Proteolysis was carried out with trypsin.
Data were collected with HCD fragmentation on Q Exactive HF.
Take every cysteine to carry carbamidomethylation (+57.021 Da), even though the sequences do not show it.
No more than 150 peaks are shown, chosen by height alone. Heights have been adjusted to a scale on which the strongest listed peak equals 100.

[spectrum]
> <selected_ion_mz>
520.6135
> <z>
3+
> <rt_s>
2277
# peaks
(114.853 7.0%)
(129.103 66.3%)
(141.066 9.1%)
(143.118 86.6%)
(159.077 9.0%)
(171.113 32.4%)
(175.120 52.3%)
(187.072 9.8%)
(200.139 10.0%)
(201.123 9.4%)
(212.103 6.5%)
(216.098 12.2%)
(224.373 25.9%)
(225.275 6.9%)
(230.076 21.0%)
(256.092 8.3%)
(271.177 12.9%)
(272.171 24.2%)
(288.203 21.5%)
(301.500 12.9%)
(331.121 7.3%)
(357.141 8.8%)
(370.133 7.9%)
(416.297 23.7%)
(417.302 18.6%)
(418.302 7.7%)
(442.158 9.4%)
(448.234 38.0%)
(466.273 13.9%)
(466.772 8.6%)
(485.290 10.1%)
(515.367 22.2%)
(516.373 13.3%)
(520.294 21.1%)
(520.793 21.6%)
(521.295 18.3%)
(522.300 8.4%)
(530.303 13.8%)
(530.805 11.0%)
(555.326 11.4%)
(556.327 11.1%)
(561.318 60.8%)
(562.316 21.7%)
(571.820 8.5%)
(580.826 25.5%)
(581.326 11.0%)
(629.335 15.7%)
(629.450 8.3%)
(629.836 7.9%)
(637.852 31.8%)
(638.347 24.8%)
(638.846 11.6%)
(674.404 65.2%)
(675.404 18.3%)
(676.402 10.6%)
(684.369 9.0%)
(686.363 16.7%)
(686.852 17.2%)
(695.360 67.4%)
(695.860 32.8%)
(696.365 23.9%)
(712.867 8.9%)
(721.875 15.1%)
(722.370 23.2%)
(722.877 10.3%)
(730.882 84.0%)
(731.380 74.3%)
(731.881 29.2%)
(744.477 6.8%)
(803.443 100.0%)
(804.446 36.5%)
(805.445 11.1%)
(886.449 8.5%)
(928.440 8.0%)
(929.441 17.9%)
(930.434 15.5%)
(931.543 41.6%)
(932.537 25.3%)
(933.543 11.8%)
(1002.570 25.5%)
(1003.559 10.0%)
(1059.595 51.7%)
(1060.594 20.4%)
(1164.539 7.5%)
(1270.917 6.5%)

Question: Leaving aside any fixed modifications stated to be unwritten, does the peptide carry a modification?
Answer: No reportable modification.

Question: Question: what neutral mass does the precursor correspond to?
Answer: Computed: 1558.819 Da. Method: (m/z − 1.00728) × 3.

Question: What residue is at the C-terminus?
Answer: Arginine, R.

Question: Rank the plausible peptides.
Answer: {"VADNTGAKEILCIR": 0.99}

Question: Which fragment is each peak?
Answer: [(803.443, "y6"), (143.118, "a2"), (730.882, "y13 2+"), (731.380, "y13 2+ iso1"), (695.360, "y12 2+"), (674.404, "y5"), (561.318, "y4"), (175.120, "y1"), (1059.595, "y9"), (931.543, "y7"), (448.234, "y3"), (804.446, "y6 iso1"), (695.860, "y12 2+ iso1"), (171.113, "b2"), (637.852, "y11 2+"), (731.881, "y13 2+ iso2"), (1002.570, "y8"), (580.826, "y10 2+"), (696.365, "y12 2+ iso2"), (722.370, "y13-NH3 2+"), (562.316, "y4 iso1"), (288.203, "y2"), (230.076, "DN internal"), (1060.594, "y9 iso1"), (675.404, "y5 iso1"), (686.852, "y12-NH3 2+"), (686.363, "y12-H2O 2+"), (629.335, "y11-NH3 2+"), (721.875, "y13-H2O 2+"), (466.273, "y7 2+"), (530.303, "y9 2+"), (271.177, "y2-NH3"), (216.098, "NT internal"), (805.445, "y6 iso2"), (581.326, "y10 2+ iso1"), (530.805, "y9 2+ iso1"), (676.402, "y5 iso2"), (722.877, "y13-NH3 2+ iso1"), (200.139, "AK internal"), (187.072, "AD internal"), (141.066, "TG-H2O internal"), (159.077, "TG internal"), (466.772, "y7 2+ iso1"), (571.820, "y10-H2O 2+"), (629.836, "y11-NH3 2+ iso1")]
Probable co-eluting peptide: VRDLAEEDLVKIR (3+, m/z 519.30): y3 416.297, y4 515.367, b5 555.326, b6 684.369, b8 928.440